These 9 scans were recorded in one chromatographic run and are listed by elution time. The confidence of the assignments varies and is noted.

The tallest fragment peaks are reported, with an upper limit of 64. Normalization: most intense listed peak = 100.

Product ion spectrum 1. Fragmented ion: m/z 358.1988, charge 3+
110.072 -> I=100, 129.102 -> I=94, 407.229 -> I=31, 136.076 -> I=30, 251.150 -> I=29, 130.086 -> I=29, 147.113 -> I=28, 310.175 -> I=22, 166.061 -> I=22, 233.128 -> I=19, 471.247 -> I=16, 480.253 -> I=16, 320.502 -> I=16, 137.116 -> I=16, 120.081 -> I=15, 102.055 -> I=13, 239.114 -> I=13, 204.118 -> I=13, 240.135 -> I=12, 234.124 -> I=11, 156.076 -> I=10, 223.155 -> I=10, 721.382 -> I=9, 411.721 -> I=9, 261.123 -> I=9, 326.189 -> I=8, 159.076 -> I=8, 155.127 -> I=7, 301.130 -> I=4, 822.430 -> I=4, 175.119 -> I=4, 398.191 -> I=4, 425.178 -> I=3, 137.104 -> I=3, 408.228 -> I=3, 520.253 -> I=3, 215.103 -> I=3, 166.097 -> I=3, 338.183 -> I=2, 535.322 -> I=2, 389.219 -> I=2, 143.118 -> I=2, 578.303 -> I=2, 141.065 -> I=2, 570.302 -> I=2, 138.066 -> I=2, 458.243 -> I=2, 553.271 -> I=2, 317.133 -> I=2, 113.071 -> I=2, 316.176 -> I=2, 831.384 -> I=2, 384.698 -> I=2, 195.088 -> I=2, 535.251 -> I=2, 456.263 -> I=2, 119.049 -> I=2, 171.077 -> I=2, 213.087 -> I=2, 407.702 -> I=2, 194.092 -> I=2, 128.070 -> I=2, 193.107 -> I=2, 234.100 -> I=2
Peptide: no reliable match

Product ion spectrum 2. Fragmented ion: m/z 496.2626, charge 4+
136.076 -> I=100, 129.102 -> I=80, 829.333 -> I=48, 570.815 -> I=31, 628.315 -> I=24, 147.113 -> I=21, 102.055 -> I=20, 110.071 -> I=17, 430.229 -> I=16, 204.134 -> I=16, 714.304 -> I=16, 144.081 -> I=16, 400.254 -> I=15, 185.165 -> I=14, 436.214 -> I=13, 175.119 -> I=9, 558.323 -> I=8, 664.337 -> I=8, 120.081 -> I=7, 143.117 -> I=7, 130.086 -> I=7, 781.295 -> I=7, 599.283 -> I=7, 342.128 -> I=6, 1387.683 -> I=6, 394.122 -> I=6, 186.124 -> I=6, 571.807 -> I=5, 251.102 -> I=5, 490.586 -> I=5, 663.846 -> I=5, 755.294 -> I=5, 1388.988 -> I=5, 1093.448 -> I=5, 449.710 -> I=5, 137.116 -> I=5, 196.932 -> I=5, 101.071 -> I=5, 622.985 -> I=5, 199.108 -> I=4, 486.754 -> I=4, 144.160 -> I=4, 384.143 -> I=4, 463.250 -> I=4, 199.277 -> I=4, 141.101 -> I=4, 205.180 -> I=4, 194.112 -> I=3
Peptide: VGKNEQGEPEDLKKPEGK
Est. probability: 0.90
Not ruled out: none found
PTMs: none; Theoretical neutral mass: 1981.0116 Da; Error: +4.9 ppm; Protein: E3 ubiquitin-protein ligase RNF213 (RNF213, Q63HN8)
Labelled peaks:
* 101.071 = Imm-Q
* 102.055 = Imm-E
* 129.102 = a2
* 130.086 = y1-NH3
* 147.113 = y1
* 186.124 = y2-H2O
* 204.134 = y2
* 342.128 = int. PED
* 400.254 = y7^2
* 430.229 = y4
* 558.323 = y5
* 570.815 = y10^2
* 628.315 = y17^3
* 663.846 = y12^2

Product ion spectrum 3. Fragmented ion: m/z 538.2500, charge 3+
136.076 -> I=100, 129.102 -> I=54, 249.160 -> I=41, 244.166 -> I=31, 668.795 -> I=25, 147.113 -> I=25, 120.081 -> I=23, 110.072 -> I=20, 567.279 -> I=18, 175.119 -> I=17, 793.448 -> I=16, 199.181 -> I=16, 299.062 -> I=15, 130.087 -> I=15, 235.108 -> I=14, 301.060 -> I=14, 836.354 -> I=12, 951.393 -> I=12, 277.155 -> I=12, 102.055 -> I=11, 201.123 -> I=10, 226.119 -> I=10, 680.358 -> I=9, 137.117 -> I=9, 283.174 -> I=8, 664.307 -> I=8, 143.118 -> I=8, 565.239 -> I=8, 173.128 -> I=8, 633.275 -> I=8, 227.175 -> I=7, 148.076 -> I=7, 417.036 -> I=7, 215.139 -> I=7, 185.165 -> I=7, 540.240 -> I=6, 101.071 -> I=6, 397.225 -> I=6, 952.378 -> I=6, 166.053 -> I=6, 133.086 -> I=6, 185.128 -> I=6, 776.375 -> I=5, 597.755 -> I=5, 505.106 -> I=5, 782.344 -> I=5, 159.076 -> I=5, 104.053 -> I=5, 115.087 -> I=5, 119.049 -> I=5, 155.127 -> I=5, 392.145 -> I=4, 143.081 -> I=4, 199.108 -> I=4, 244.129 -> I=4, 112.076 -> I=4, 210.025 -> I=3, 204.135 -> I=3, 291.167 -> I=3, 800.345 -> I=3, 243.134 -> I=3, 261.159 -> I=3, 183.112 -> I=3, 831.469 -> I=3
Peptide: YLAADKDGN[Deamidated]VTC[Carbamidomethyl]ER
Est. probability: 0.99
Not ruled out: none found
PTMs: deamidation on N9 and carbamidomethylation on C12; Theoretical neutral mass: 1611.7199 Da; Error: +5.1 ppm; Protein: Fascin (FSCN1, Q16658)
Labelled peaks:
* 102.055 = Imm-E
* 136.076 = Imm-Y
* 175.119 = y1
* 249.160 = a2
* 277.155 = b2
* 540.240 = y9^2
* 565.239 = y4
* 597.755 = y10^2
* 633.275 = y11^2
* 664.307 = y5
* 668.795 = y12^2
* 836.354 = y7
* 951.393 = y8

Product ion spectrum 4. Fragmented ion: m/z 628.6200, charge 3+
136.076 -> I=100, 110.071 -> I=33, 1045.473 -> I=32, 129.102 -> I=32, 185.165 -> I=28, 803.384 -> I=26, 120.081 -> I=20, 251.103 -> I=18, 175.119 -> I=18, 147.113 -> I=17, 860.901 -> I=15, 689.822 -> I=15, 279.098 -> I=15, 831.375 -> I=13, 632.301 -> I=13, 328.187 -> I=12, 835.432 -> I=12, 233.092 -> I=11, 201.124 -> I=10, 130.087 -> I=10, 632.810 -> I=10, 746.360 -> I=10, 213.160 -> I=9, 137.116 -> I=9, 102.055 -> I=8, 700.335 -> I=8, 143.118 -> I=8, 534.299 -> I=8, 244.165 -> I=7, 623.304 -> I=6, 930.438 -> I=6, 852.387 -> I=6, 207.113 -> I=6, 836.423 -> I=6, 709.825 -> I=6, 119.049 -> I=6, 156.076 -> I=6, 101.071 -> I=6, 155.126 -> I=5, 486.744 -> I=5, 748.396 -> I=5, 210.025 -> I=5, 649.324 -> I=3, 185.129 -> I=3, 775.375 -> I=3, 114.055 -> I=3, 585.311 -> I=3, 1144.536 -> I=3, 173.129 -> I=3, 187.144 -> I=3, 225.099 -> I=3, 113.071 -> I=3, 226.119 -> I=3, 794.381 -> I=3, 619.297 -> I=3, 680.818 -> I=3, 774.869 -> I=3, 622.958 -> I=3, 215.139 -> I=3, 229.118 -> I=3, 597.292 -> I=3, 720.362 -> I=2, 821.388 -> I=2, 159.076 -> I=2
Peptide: YDGGLDSGFHSVDSGSKR
Est. probability: 0.99
Not ruled out: none found
PTMs: none; Theoretical neutral mass: 1882.8446 Da; Error: -3.4 ppm; Protein: Leucine-rich repeat and calponin homology domain-containing protein 4 (LRCH4, O75427)
Labelled peaks:
* 110.071 = Imm-H
* 120.081 = Imm-F
* 136.076 = Imm-Y
* 175.119 = y1
* 201.124 = int. LD-CO
* 225.099 = int. HS
* 229.118 = int. LD
* 251.103 = a2
* 279.098 = b2
* 486.744 = y9^2
* 534.299 = y5
* 622.958 = parent-NH3^3
* 623.304 = y12-H2O^2
* 632.301 = y12^2
* 649.324 = y6
* 680.818 = y13-H2O^2
* 689.822 = y13^2
* 746.360 = y14^2
* 748.396 = y7
* 774.869 = y15^2
* 775.375 = y15^2 isotope
* 794.381 = y16-H2O^2
* 803.384 = y16^2
* 835.432 = y8
* 852.387 = y17-NH3^2
* 860.901 = y17^2

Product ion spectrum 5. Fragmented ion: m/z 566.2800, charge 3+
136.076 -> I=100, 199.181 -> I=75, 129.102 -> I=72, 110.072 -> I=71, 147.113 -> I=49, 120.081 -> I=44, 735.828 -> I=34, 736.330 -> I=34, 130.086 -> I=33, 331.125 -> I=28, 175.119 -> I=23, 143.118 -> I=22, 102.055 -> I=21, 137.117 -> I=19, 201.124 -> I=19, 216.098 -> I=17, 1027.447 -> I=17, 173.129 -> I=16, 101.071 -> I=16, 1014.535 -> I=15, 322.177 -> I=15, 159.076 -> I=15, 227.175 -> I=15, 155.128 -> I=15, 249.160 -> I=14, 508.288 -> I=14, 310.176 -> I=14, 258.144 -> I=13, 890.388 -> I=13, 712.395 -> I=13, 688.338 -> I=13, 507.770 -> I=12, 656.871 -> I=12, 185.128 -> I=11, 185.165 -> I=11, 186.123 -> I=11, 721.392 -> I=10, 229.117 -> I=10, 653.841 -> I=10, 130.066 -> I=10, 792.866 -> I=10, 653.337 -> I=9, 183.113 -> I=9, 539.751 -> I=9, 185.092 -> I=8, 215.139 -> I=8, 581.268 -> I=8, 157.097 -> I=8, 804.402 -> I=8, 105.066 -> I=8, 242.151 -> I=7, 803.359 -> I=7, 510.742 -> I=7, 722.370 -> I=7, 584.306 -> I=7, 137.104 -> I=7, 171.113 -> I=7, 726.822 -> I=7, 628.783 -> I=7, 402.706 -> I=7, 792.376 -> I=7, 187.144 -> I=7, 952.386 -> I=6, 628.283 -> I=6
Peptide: LISQDIHSN[Deamidated]TYNYK
Est. probability: 0.90
Not ruled out: LISQDIHSNTYN[Deamidated]YK (0.10)
Positional isomers that this scan does not fully resolve.
PTMs: deamidation on N9; Theoretical neutral mass: 1695.8104 Da; Error: +4.6 ppm; Protein: 60S ribosomal export protein NMD3 (NMD3, Q96D46)
Labelled peaks, assuming the first:
* 101.071 = Imm-Q
* 110.072 = Imm-H
* 129.102 = y1-H2O
* 130.086 = y1-NH3
* 136.076 = Imm-Y
* 147.113 = y1
* 173.129 = int. IS-CO
* 183.113 = int. IS-H2O
* 199.181 = a2
* 201.124 = int. IS
* 216.098 = int. SQ
* 227.175 = b2
* 229.117 = int. DI
* 310.176 = y2
* 331.125 = int. SQD
* 628.283 = y10^2
* 628.783 = y10^2 isotope
* 726.822 = y12-H2O^2
* 735.828 = y12^2
* 736.330 = y12^2 isotope
* 792.376 = y13^2
* 803.359 = y6
* 890.388 = y7
* 1027.447 = y8

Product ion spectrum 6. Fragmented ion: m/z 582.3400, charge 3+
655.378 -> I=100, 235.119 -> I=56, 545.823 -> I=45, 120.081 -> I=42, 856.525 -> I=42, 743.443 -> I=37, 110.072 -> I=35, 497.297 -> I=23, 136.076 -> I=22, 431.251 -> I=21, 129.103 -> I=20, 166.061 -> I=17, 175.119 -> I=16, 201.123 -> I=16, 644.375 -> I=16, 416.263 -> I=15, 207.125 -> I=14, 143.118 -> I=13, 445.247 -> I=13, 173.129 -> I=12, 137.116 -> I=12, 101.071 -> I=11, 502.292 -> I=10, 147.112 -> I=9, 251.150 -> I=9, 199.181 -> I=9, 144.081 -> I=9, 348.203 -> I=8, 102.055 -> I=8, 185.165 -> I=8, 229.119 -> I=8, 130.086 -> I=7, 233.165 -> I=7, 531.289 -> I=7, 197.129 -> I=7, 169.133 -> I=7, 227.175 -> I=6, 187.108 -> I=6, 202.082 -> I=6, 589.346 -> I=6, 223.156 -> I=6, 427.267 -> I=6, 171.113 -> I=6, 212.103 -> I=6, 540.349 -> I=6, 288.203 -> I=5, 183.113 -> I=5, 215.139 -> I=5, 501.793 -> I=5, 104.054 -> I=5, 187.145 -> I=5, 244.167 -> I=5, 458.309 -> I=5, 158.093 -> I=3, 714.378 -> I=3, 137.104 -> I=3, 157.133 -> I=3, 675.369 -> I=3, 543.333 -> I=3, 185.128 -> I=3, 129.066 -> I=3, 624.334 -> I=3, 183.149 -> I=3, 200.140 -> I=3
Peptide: [Acetyl]-KAGKLDPHLVLDQLR
Est. probability: 0.95
Not ruled out: none found
PTMs: acetylation on the N-terminus; Theoretical neutral mass: 1743.9996 Da; Error: -0.8 ppm; Protein: Myosin-9 (MYH9, P35579)
Labelled peaks:
* 101.071 = Imm-Q
* 110.072 = Imm-H
* 129.066 = int. AG
* 143.118 = a1
* 158.093 = y1-NH3
* 171.113 = b1
* 175.119 = y1
* 201.123 = int. LD-CO
* 207.125 = int. PH-CO
* 223.156 = int. HL-CO
* 229.119 = int. LD
* 235.119 = int. PH
* 251.150 = int. HL
* 288.203 = y2
* 348.203 = int. PHL
* 416.263 = y3
* 427.267 = b4
* 445.247 = b8^2
* 497.297 = y8^2
* 501.793 = b9^2
* 531.289 = y4
* 540.349 = b5
* 545.823 = y9^2
* 644.375 = y5
* 655.378 = b6
* 743.443 = y6
* 856.525 = y7

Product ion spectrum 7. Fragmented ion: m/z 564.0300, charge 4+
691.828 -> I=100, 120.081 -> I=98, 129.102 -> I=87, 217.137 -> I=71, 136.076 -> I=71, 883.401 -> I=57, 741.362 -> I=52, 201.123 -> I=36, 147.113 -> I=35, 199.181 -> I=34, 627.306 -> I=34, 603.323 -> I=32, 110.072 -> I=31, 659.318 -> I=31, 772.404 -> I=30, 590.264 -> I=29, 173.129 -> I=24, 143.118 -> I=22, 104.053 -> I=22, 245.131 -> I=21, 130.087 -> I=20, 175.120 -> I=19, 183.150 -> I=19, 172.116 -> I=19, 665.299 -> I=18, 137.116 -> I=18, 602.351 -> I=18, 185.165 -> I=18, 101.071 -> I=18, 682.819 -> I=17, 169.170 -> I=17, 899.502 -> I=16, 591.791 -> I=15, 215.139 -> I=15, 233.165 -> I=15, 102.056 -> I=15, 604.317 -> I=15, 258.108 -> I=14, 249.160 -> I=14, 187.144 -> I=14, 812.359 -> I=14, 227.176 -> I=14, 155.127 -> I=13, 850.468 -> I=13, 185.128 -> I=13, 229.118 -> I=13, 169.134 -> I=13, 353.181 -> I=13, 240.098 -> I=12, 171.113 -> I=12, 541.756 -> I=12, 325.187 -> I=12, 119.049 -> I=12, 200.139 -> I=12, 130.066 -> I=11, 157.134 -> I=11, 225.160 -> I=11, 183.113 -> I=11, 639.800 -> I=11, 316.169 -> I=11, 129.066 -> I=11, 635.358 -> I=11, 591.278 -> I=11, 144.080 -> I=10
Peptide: VKEGMNIVEAMERFGSRN[Deamidated]GK
Est. probability: 0.90
Not ruled out: none found
PTMs: deamidation on N18; Theoretical neutral mass: 2252.1042 Da; Error: -5.9 ppm; Protein: Peptidyl-prolyl cis-trans isomerase A (PPIA, P62937)
Labelled peaks:
* 102.056 = Imm-E
* 104.053 = Imm-M
* 120.081 = Imm-F
* 129.102 = y1-H2O
* 130.087 = y1-NH3
* 147.113 = y1
* 591.791 = y10^2
* 627.306 = y11^2
* 659.318 = b6
* 682.819 = y12-H2O^2
* 691.828 = y12^2
* 741.362 = y13^2
* 772.404 = b7

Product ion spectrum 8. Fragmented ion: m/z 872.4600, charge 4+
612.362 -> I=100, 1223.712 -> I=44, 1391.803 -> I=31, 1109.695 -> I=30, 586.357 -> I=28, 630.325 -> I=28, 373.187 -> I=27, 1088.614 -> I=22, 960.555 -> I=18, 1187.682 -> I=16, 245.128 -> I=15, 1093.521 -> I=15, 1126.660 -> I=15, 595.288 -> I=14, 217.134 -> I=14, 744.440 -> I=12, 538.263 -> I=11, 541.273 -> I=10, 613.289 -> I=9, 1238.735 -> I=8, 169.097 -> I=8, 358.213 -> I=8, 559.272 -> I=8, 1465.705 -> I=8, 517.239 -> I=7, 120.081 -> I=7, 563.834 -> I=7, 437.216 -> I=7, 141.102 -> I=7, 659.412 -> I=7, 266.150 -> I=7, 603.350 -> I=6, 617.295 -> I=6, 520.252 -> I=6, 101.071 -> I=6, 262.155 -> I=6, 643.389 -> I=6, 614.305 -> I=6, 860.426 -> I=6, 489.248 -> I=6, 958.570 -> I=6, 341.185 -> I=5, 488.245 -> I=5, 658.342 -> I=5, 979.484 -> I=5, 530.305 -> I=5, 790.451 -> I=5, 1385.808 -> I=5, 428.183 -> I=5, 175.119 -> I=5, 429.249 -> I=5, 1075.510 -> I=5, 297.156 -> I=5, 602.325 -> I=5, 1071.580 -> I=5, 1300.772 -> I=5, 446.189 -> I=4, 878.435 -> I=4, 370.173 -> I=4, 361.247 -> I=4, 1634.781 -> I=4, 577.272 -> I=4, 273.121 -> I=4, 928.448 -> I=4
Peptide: ASNPFLPGGGPATGPSVTNPFQPAPPATLTLNQLR isolated at M+1
Est. probability: 0.60
Not ruled out: ASNPFLPGGGPATGPSVTN[Deamidated]PFQPAPPATLTLNQLR (0.15); ASNPFLPGGGPATGPSVTNPFQ[Deamidated]PAPPATLTLNQLR (0.10)
Protein: Epsin-1 (EPN1, Q9Y6I3)
Labelled peaks, assuming the first:
* 101.071 = Imm-Q
* 120.081 = Imm-F
* 141.102 = int. PA-CO
* 169.097 = int. PA
* 175.119 = y1
* 217.134 = int. PF-CO
* 245.128 = int. PF
* 266.150 = int. PAP
* 273.121 = b3
* 297.156 = int. QPA
* 341.185 = int. GPSV
* 358.213 = int. PFL
* 370.173 = b4
* 373.187 = int. PFQ
* 437.216 = int. PGGGPA
* 489.248 = a5
* 517.239 = b5
* 530.305 = y4
* 563.834 = y10^2
* 603.350 = y11-H2O^2
* 612.362 = y11^2
* 630.325 = b6
* 643.389 = y5
* 744.440 = y6
* 958.570 = y8
* 1126.660 = y10
* 1223.712 = y11
* 1391.803 = y13

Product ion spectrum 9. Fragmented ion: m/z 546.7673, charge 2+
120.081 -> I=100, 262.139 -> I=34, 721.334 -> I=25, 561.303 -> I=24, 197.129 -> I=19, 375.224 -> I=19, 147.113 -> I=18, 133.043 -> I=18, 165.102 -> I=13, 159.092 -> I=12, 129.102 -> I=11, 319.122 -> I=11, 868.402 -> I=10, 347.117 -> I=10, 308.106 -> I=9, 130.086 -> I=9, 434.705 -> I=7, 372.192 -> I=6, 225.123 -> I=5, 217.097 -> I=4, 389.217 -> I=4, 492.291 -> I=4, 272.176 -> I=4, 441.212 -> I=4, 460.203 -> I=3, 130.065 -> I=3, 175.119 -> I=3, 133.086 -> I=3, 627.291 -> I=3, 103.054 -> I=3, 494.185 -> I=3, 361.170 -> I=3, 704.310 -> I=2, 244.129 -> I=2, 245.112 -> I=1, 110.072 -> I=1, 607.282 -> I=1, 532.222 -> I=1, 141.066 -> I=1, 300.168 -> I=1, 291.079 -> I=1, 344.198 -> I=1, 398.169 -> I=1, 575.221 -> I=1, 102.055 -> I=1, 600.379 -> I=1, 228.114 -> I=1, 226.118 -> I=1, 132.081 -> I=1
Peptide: [Gln->pyro-Glu]-QLFC[Carbamidomethyl]WLDK
Est. probability: 0.50
Not ruled out: [Gln->pyro-Glu]-QLFC[Carbamidomethyl]WIDK (0.50)
Leucine and isoleucine cannot be told apart here.
Labelled peaks, assuming the first:
* 120.081 = Imm-F
* 129.102 = y1-H2O
* 130.086 = y1-NH3
* 133.043 = Imm-C(cam)
* 147.113 = y1
* 159.092 = Imm-W
* 197.129 = a2
* 225.123 = b2
* 244.129 = y2-H2O
* 245.112 = y2-NH3
* 262.139 = y2
* 308.106 = int. FC[Carbamidomethyl]
* 319.122 = int. C[Carbamidomethyl]W-CO
* 344.198 = a3
* 347.117 = int. C[Carbamidomethyl]W
* 361.170 = y5^2
* 372.192 = b3
* 375.224 = y3
* 434.705 = y6^2
* 460.203 = int. C[Carbamidomethyl]WL
* 494.185 = int. FC[Carbamidomethyl]W
* 532.222 = b4
* 561.303 = y4
* 704.310 = y5-NH3
* 721.334 = y5
* 868.402 = y6

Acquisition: The analysed material came from Homo sapiens. Formalin-fixed paraffin-embedded tumor tissues from 20 patients with diffuse large B-cell lymphoma were profiled by super-SILAC spike-in proteomics with hybrid label-free quantification to test whether protein expression segregates the cell-of-origin subtypes (ABC vs GCB). Each patient sample was fractionated into six strong anion exchange fractions, and support vector machines were used to select discriminating proteins. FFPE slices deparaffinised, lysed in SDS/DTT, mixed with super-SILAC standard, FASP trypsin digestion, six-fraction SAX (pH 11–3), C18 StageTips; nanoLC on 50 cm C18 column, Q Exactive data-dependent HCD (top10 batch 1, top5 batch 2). Recorded for this sample: material: formalin-fixed paraffin-embedded tumor tissue; clinical group: diffuse large B-cell lymphoma; mixed: patient tumor and super-SILAC cell line standard; extract: tryptic peptides, strong anion exchange fractionation. Peptides were produced with trypsin as the protease. Dissociation method: HCD.